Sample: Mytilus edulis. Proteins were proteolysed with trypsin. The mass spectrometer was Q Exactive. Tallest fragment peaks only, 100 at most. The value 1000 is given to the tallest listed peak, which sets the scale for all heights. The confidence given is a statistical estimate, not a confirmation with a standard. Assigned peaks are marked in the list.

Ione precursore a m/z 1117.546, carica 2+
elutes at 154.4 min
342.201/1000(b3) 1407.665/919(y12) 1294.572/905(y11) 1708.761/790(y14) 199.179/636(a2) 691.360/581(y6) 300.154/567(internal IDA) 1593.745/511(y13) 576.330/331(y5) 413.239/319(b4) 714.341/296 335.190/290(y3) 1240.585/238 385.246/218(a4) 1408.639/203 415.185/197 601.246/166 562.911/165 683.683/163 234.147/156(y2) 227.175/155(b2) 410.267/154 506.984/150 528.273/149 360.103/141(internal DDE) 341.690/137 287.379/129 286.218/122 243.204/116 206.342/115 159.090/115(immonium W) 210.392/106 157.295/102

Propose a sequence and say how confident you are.
LIDALDWLDDEMLDQITSK, probability 0.99

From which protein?
Fatty acyl-CoA reductase (MEDL_39053, A0A8S3T3I4), residues 198 to 216.

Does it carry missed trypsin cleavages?
None present.

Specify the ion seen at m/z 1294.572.
m/z 1294.572 is labelled y11, which refers to the last 11 residues (DDEMLDQITSK), charge 1+.

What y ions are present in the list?
y2, y3, y5, y6, y11, y12, y13 and y14.